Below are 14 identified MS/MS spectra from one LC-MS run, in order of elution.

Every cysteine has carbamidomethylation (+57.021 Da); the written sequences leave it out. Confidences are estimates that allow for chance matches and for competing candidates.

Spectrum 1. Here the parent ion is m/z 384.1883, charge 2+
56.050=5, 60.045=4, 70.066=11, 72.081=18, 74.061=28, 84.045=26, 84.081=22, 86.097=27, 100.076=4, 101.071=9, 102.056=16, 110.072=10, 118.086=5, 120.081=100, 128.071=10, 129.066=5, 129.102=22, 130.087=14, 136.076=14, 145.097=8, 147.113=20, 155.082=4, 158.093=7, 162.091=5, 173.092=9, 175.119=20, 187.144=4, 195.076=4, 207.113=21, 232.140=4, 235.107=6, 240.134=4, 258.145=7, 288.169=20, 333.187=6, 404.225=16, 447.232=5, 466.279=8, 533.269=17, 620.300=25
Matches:
- FSEATGR (firm, 99%)
Error: +1.4 ppm
Protein's organism: Caenorhabditis elegans
What each peak is: y1 175.119, y2 232.140, y3 333.187, y4 404.225, y5 533.269, y6 620.300, b2 235.107, y1-NH3 158.093, a2 207.113, imm S 60.045, imm T 74.061, imm E-H2O 84.045, imm E 102.056, imm F 120.081

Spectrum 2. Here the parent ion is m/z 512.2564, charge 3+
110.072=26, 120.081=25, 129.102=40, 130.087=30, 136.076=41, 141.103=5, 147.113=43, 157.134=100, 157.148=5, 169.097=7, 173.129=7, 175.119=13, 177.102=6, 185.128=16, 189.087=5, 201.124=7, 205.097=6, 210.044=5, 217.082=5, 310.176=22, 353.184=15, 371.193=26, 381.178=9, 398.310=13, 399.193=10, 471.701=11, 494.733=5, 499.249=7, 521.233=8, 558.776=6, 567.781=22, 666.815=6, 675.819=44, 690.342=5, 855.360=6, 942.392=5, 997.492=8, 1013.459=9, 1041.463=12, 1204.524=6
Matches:
- AISEHTERDSVYK (good, 90%)
Error: +3.3 ppm
Protein's organism: Caenorhabditis elegans
What each peak is: y1 147.113, y2 310.176, y8 997.492, y8^2+ 499.249, y9^2+ 567.781, y11^2+ 675.819, b2 185.128, y1-H2O 129.102, y1-NH3 130.087, y9-H2O^2+ 558.776, y11-H2O^2+ 666.815, a2 157.134, IS-CO internal 173.129, SE-CO internal 189.087, IS internal 201.124, SE internal 217.082, imm H 110.072, imm Y 136.076

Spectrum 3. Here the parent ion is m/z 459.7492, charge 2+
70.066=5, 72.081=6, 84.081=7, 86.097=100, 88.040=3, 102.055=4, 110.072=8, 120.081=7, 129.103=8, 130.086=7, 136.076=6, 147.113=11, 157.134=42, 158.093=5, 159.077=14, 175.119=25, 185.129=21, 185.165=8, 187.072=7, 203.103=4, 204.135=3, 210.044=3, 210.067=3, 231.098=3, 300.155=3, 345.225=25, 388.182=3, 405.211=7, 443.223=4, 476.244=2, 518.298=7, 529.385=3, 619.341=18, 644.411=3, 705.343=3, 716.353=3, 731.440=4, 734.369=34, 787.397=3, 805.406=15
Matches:
- LADTLTER (firm, 99%)
Error: +2.2 ppm
What each peak is: y1 175.119, y3 405.211, y4 518.298, y5 619.341, y6 734.369, y7 805.406, b2 185.129, b3 300.155, y1-NH3 158.093, y3-NH3 388.182, y6-H2O 716.353, y7-H2O 787.397, a2 157.134, AD-CO internal 159.077, AD internal 187.072, TE-CO internal 203.103, TE internal 231.098, imm L/I 86.097, imm D 88.040, imm E 102.055

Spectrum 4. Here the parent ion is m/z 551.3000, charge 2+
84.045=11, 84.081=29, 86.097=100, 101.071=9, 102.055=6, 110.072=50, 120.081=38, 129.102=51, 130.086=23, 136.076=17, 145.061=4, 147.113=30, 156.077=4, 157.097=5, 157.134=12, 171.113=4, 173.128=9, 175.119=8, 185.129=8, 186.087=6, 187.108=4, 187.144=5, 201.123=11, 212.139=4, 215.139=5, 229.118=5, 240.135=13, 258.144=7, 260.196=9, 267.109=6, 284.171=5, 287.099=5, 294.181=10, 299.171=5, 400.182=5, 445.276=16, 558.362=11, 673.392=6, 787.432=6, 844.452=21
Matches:
- GSLGNDIGQIK (firm, 99%)
Error: +2.6 ppm
Protein's organism: Caenorhabditis elegans
What each peak is: y1 147.113, y2 260.196, y4 445.276, y5 558.362, y6 673.392, y7 787.432, y8 844.452, b2 145.061, b3 258.144, y1-H2O 129.102, y1-NH3 130.086, b3-H2O 240.135, LG internal 171.113, SL-CO internal 173.128, GQ internal 186.087, SL internal 201.123, DI internal 229.118, GND internal 287.099, IGQ internal 299.171, LGND internal 400.182, imm Q-NH3 84.045, imm K-NH3 84.081, imm L/I 86.097, imm Q 101.071

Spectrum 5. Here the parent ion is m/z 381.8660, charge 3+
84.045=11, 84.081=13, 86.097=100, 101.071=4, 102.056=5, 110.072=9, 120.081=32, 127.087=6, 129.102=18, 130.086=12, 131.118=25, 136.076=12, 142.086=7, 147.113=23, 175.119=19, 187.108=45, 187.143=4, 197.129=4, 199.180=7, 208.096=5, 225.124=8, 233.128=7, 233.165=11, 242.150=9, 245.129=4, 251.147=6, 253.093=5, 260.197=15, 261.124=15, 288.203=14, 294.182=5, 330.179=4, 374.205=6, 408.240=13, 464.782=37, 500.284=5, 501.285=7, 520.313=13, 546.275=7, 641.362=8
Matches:
- QNEILDHFK (good, 95%)
Error: +3.6 ppm
Protein's organism: Caenorhabditis elegans
What each peak is: y1 147.113, y2 294.182, y4 546.275, y5^2+ 330.179, y1-H2O 129.102, y1-NH3 130.086, a1 101.071, imm E-H2O 84.045, imm K-NH3 84.081, imm L/I 86.097, imm E 102.056, imm H 110.072, imm F 120.081

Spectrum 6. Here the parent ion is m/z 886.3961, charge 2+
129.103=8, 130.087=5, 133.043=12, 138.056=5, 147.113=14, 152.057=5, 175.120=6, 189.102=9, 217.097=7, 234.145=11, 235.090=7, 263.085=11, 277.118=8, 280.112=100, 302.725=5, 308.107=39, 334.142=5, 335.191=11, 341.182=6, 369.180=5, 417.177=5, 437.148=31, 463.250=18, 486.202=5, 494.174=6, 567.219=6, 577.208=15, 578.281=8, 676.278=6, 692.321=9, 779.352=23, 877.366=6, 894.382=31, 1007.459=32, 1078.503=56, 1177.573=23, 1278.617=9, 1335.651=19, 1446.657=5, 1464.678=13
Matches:
- CFEGTVALDSNDQTSK (firm, 99%)
Error: +2.6 ppm
Protein's organism: Caenorhabditis elegans
What each peak is: y1 147.113, y2 234.145, y3 335.191, y4 463.250, y5 578.281, y6 692.321, y7 779.352, y8 894.382, y9 1007.459, y10 1078.503, y11 1177.573, y12 1278.617, y13 1335.651, y14 1464.678, b2 308.107, b3 437.148, b4 494.174, y1-H2O 129.103, y1-NH3 130.087, y8-NH3 877.366, y14-H2O 1446.657, b5-H2O 577.208, b6-H2O 676.278, a1 133.043, a2 280.112, FE internal 277.118, FEG internal 334.142

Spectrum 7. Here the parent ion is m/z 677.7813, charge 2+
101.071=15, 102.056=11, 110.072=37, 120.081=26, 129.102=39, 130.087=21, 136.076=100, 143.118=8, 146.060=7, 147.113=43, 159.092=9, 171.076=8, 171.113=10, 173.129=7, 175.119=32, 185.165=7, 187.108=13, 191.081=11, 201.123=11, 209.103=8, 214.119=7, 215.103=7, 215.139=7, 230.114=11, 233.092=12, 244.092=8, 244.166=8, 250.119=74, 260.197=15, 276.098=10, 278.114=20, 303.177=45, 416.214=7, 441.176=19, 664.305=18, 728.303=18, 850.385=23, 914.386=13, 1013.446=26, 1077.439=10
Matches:
- NYYWYM[+15.9949]DQR (firm, 99%)
Error: +2.4 ppm
Protein's organism: Caenorhabditis elegans
What each peak is: y1 175.119, y2 303.177, y5 728.303, y6 914.386, y7 1077.439, b2 278.114, b3 441.176, y5-CH4SO 664.305, y6-CH4SO 850.385, y7-CH4SO 1013.446, a2 250.119, DQ internal 244.092, imm Q 101.071, imm Y 136.076, imm W 159.092

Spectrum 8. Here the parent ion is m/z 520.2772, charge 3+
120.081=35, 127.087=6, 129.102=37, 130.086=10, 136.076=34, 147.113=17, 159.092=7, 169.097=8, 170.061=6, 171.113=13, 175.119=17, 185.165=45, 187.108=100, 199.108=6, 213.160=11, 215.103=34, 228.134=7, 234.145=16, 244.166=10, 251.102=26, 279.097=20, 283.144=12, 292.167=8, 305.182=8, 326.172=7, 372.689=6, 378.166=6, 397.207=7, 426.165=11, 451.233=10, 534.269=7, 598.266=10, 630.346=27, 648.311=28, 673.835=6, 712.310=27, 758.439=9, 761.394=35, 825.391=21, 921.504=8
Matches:
- IVDYFYKPEVASK (firm, 99%)
Error: +1.2 ppm
Protein's organism: Caenorhabditis elegans
What each peak is: y1 147.113, y2 234.145, y3 305.182, y6 630.346, y7 758.439, y8 921.504, y11^2+ 673.835, b2 213.160, y1-H2O 129.102, y1-NH3 130.086, a2 185.165, PEV internal 326.172, VDY internal 378.166, PEVA internal 397.207, DYF internal 426.165, imm F 120.081, imm Y 136.076

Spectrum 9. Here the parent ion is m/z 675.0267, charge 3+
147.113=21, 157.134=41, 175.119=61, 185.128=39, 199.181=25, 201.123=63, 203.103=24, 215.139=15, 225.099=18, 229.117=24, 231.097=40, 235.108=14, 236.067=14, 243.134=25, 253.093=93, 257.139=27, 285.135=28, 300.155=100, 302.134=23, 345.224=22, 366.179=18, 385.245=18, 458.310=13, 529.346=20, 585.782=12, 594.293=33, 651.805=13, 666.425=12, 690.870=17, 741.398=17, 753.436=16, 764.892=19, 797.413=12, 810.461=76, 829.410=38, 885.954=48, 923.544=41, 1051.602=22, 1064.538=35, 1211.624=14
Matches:
- LADIETGNGTQLGSHALAVR (firm, 99%)
Error: +4.4 ppm
Protein's organism: Caenorhabditis elegans
What each peak is: y1 175.119, y3 345.224, y4 458.310, y5 529.346, y7 753.436, y8 810.461, y9 923.544, y10 1051.602, y14^2+ 690.870, y15^2+ 741.398, b2 185.128, b3 300.155, a2 157.134, DI-CO internal 201.123, ET-CO internal 203.103, IE-CO internal 215.139, SH internal 225.099, DI internal 229.117, ET internal 231.097, IE internal 243.134

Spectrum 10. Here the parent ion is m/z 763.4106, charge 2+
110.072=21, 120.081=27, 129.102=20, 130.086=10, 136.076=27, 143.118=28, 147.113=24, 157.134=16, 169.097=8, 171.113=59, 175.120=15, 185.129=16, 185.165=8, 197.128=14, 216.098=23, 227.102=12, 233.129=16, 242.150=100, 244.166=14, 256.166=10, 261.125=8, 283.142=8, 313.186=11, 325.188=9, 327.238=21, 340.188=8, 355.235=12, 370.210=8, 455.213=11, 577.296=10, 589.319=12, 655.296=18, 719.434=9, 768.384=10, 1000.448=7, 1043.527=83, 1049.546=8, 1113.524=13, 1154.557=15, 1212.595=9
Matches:
- VAALQPELDAEIEK (good, 90%)
Error: +2.0 ppm
Protein's organism: Caenorhabditis elegans
What each peak is: y1 147.113, y5 589.319, y9 1043.527, b2 171.113, b3 242.150, b4 355.235, y1-H2O 129.102, y1-NH3 130.086, y10-NH3 1154.557, y10-H2O^2+ 577.296, a2 143.118, a4 327.238, AL-CO internal 157.134, AL internal 185.129, PE internal 227.102, AAL internal 256.166, ALQ internal 313.186, PEL internal 340.188, PELD internal 455.213, PELDAE internal 655.296

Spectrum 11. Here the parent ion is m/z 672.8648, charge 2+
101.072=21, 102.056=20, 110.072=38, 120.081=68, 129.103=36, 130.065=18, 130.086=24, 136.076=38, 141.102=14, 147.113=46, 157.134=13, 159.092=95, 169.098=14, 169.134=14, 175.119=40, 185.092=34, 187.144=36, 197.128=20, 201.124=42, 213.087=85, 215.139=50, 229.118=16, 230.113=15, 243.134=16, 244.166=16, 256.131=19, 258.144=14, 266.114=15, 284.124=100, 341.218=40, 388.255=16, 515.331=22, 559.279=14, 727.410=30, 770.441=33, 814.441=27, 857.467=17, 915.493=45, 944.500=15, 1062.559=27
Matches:
- LTWSSPGDILQK (firm, 99%)
Error: +4.9 ppm
Protein's organism: Caenorhabditis elegans
What each peak is: y1 147.113, y3 388.255, y7 770.441, y8 857.467, y9 944.500, b2 215.139, y1-H2O 129.103, y1-NH3 130.086, y2-NH3 258.144, b2-H2O 197.128, a2 187.144, imm Q 101.072, imm W 159.092

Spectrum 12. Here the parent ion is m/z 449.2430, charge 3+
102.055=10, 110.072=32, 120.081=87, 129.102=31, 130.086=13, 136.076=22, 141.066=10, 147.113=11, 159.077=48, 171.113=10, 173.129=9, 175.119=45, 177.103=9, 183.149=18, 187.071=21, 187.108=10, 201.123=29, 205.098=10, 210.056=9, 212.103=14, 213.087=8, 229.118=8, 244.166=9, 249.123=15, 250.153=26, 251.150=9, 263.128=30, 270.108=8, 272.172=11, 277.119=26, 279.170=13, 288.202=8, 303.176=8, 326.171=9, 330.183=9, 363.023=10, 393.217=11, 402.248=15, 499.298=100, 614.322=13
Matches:
- FEVSLGVDPNIR (firm, 99%)
Error: +2.5 ppm
Protein's organism: Caenorhabditis elegans
What each peak is: y1 175.119, y2 288.202, y3 402.248, y4 499.298, y4^2+ 250.153, y5 614.322, b2 277.119, a2 249.123, LG internal 171.113, SL-CO internal 173.129, VS internal 187.108, SL internal 201.123, PN internal 212.103, DP internal 213.087, EV internal 229.118, imm E 102.055, imm F 120.081

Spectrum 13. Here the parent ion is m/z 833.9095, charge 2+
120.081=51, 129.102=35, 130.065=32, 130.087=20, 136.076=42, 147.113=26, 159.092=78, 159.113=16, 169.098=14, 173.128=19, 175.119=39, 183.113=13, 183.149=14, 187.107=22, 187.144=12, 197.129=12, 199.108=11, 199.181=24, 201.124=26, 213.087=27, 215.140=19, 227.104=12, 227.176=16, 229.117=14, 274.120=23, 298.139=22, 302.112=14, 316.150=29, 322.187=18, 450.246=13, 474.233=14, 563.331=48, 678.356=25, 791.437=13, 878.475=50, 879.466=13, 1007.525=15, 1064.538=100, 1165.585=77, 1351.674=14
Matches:
- ISDWTGESIDLQFR (firm, 99%)
Error: +2.8 ppm
Protein's organism: Caenorhabditis elegans
What each peak is: y1 175.119, y2 322.187, y3 450.246, y4 563.331, y5 678.356, y6 791.437, y7 878.475, y8 1007.525, y9 1064.538, y10 1165.585, y11 1351.674, b2 201.124, b3 316.150, b2-H2O 183.113, b3-H2O 298.139, a2 173.128, ID internal 229.117, DW-CO internal 274.120, DW internal 302.112, imm F 120.081, imm W 159.092

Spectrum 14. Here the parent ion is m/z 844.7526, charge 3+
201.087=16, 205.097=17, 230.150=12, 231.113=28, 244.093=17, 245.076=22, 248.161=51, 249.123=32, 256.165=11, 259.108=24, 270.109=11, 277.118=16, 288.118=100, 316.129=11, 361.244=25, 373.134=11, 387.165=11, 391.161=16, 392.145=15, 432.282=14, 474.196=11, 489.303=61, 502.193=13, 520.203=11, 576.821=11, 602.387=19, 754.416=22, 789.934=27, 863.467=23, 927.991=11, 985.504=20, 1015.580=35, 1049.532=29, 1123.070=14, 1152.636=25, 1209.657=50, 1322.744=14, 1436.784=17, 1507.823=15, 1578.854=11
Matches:
- SAEFGADEFAANLGHGENLIGALTK (firm, 99%)
Error: +2.7 ppm
Protein's organism: Caenorhabditis elegans
What each peak is: y2 248.161, y3 361.244, y4 432.282, y5 489.303, y6 602.387, y10 1015.580, y11 1152.636, y11^2+ 576.821, y12 1209.657, y13 1322.744, y14 1436.784, y15 1507.823, y15^2+ 754.416, y16 1578.854, y16^2+ 789.934, y17^2+ 863.467, y18^2+ 927.991, y19^2+ 985.504, y21^2+ 1049.532, y22^2+ 1123.070, b3 288.118, y2-H2O 230.150, b3-H2O 270.109, b5-H2O 474.196, AE internal 201.087, FG internal 205.097, EN internal 244.093, DE internal 245.076, EF-CO internal 249.123, EF-H2O internal 259.108, EF internal 277.118, GADE internal 373.134, FGAD internal 391.161, DEF internal 392.145

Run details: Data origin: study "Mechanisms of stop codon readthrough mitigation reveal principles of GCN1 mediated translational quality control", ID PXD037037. Organisms in this study: Caenorhabditis elegans and Homo sapiens. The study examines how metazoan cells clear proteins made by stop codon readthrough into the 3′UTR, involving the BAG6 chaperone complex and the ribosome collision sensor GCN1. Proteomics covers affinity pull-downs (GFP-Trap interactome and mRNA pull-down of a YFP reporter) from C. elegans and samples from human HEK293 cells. Protein digestion was performed with trypsin. Spectra were recorded on Q Exactive HF using HCD fragmentation.